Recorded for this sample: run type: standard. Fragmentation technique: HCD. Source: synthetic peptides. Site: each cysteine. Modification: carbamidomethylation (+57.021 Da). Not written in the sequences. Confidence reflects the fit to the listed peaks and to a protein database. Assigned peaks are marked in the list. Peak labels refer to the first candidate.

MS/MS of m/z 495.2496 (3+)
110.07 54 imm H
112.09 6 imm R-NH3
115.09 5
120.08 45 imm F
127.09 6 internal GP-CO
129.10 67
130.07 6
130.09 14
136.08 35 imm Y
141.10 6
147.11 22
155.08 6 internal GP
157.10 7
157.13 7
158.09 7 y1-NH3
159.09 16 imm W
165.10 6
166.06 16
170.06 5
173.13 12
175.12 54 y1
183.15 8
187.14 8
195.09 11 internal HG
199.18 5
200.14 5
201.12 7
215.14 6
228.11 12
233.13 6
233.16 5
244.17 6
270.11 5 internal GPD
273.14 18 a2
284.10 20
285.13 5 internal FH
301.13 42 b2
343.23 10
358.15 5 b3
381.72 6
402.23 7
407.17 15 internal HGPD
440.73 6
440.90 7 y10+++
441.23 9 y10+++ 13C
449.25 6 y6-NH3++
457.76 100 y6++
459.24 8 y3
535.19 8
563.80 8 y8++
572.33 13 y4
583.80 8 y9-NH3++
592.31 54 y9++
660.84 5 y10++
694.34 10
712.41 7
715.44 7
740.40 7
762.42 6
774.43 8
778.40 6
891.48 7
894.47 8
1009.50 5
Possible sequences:
  YHGPDWRIFHR (99%)
PTMs: none; Theoretical neutral mass: 1482.7269 Da; Precursor mass error: +0.0 ppm; Intensity explained: 60%; Residues the ladder does not order: P4-D5, W6-R7, F9-H10